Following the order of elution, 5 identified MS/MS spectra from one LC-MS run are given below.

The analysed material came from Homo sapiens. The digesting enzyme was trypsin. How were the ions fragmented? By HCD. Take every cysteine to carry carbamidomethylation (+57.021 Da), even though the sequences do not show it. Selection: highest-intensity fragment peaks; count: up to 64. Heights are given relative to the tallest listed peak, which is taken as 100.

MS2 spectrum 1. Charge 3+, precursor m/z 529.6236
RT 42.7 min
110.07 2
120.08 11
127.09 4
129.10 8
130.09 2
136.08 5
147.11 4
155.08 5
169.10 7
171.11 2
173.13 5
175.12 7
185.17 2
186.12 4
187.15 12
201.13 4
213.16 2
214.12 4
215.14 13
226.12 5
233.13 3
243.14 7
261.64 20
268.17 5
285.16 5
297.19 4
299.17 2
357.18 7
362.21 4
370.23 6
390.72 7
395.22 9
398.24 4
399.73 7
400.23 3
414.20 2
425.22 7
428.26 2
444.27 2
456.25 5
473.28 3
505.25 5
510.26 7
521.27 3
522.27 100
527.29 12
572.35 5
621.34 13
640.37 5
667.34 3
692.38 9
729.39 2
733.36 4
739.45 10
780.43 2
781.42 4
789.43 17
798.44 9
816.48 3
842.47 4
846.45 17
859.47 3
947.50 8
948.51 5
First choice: LENVAITGPAVPYSR
Match probability: 99%
Close rivals: none
Ion assignments:
y4 522.27
y4^2+ 261.64
y8 846.45
y7 789.43
a2 215.14
y5 621.34
b5 527.29
b8 798.44
y6 692.38
y7^2+ 395.22
y9 947.50
y1 175.12
int. PA 169.10
y3 425.22
b5-NH3 510.26
b2 243.14
b3 357.18
b10-H2O 948.51
int. NVA 285.16
int. GPA 226.12
int. PAV 268.17
immonium Y 136.08
b6 640.37
int. GP 155.08
y4-NH3 505.25
b4 456.25
int. NVAI 398.24
b8-NH3 781.42
int. GP-CO 127.09
int. NV 214.12
int. NV-CO 186.12
int. VA 171.11
a4 428.26
int. ENVA 414.20
b8-H2O 780.43

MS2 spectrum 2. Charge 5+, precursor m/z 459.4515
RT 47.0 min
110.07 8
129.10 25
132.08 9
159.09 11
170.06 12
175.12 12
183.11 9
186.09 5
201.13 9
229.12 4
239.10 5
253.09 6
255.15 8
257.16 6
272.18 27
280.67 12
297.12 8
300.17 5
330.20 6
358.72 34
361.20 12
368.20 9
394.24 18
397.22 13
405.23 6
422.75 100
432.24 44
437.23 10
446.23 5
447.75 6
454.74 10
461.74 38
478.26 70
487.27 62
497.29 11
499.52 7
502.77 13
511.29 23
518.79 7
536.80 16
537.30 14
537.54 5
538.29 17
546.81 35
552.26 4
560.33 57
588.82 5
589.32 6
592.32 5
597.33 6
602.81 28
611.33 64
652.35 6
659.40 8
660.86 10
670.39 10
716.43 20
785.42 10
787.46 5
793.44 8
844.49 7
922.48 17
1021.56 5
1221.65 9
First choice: WIHDVRTIAEVEGAGVKAWR
Match probability: 99%
Close rivals: none
Ion assignments:
y8^2+ 422.75
y9-H2O^2+ 478.26
b10^2+ 611.33
y9^2+ 487.27
y4 560.33
y3 432.24
b9^2+ 546.81
y6^2+ 358.72
b10-NH3^2+ 602.81
a2 272.18
b8^2+ 511.29
y6 716.43
y7^2+ 394.24
b9-NH3^2+ 538.29
y10^2+ 536.80
b8-NH3^2+ 502.77
y2 361.20
y4^2+ 280.67
y1 175.12
immonium W 159.09
b3 437.23
b7^2+ 454.74
b11^2+ 660.86
int. EV-CO 201.13
b10 1221.65
y5 659.40
immonium H 110.07
y8 844.49
y5^2+ 330.20
b11-NH3^2+ 652.35
int. HD 253.09
int. GAG 186.09
b7-NH3^2+ 446.23
b8 1021.56
y11-H2O^2+ 592.32
y7 787.46
b2 300.17
b4 552.26
int. EV 229.12

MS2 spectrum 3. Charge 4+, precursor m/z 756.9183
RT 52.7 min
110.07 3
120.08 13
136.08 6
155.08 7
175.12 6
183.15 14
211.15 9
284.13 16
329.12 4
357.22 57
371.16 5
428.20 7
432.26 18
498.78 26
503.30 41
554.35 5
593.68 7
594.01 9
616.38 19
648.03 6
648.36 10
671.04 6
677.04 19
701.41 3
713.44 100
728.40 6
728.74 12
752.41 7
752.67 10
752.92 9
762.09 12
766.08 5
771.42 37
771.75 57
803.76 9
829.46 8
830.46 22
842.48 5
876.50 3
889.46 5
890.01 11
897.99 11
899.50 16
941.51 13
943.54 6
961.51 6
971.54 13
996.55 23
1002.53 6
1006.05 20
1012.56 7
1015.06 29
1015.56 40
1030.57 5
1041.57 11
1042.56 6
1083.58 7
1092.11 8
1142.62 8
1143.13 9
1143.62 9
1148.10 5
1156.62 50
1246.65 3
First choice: GRVQLFEISLSHGRVVYSPGEPLAGTVR
Match probability: 99%
Close rivals: none
Ion assignments:
y7 713.44
b21^3+ isotope 771.75
y7^2+ 357.22
b21^2+ 1156.62
y5 503.30
b18^2+ isotope 1015.56
b21^3+ 771.42
b18^2+ 1015.06
y10^2+ 498.78
y10 996.55
b7 830.46
b18-H2O^2+ 1006.05
b18^3+ 677.04
y6 616.38
y4 432.26
int. PGE 284.13
y9 899.50
int. PL-CO 183.15
b17^2+ 971.54
y18^2+ 941.51
immonium F 120.08
b20^3+ isotope 728.74
y20^2+ 1041.57
y17^2+ 897.99
b16^2+ 890.01
precursor-NH3^4+ 752.67
int. PL 211.15
b22^3+ 803.76
b16^3+ isotope 594.01
precursor-NH3^4+ isotope 752.92
y16^2+ 829.46
y11 1083.58
b9-H2O 1012.56
precursor-H2O^4+ 752.41
int. PG 155.08
b16^3+ 593.68
b20^3+ 728.40
immonium Y 136.08
b17^3+ 648.03
b8 943.54
y1 175.12
int. SPGE 371.16
b21-NH3^2+ 1148.10
y8 842.48
b5 554.35
b9 1030.57
b6 701.41
immonium H 110.07
y12 1246.65

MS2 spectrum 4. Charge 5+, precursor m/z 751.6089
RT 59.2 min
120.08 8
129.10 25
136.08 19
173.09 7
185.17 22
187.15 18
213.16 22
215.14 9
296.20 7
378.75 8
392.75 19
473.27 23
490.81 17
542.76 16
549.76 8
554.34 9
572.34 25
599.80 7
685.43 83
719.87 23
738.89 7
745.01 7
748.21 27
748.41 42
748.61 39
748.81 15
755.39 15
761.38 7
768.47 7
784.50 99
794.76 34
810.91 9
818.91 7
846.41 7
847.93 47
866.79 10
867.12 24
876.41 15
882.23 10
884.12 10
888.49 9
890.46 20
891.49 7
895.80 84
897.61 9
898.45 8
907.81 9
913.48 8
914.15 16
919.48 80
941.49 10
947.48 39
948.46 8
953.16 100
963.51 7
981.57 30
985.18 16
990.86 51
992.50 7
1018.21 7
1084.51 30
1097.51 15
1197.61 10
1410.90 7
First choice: LVKTGSVVLTASTDLRGYVVGQALQLHADVENQSGK
Match probability: 90%
Close rivals: none
Ion assignments:
y27^3+ 953.16
b8 784.50
y25^3+ 895.80
b7 685.43
y26^3+ 919.48
y28^3+ 990.86
y16^2+ 847.93
precursor-NH3^5+ isotope 748.41
precursor-NH3^5+ 2nd isotope 748.61
y22^3+ 794.76
y10 1084.51
precursor-NH3^5+ 748.21
y1-H2O 129.10
y24^3+ isotope 867.12
y13^2+ 719.87
a2 185.17
b2 213.16
b8^2+ 392.75
immonium Y 136.08
int. LT-CO 187.15
b10-H2O^2+ 490.81
y10^2+ 542.76
y14^2+ 755.39
y8 876.41
precursor-NH3^5+ 3rd isotope 748.81
y11 1197.61
y24^3+ 866.79
y15-NH3^2+ 810.91
int. LT 215.14
y7 761.38
int. TA 173.09

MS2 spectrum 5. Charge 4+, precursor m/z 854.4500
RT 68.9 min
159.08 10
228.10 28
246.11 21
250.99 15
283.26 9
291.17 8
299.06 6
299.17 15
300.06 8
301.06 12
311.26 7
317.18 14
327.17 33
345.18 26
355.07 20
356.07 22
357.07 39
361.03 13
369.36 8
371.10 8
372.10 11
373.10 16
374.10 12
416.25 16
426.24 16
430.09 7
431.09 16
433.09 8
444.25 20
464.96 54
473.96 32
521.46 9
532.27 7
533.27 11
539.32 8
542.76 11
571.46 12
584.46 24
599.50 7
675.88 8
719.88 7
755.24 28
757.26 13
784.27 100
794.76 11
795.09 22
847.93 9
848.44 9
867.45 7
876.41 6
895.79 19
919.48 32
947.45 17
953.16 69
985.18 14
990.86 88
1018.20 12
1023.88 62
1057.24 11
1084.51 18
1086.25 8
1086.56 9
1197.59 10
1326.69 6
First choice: TGSVVLTASTDLRGYVVGQALQLHADVENQSGK picked at isotope +1
Match probability: 90%
Close rivals: none
Ion assignments:
y28^3+ 990.86
y27^3+ 953.16
y29^3+ 1023.88
b4-H2O 327.17
y26^3+ 919.48
b3-H2O 228.10
b4 345.18
y22^3+ isotope 795.09
b3 246.11
b5 444.25
y25^3+ 895.79
y10 1084.51
y9 947.45
a5 416.25
b5-H2O 426.24
a4 317.18
y22^3+ 794.76
y5 533.27
y10^2+ 542.76
b2 159.08
y11 1197.59
y16^2+ 847.93
b6-H2O 539.32
y3 291.17
y13^2+ 719.88
y8 876.41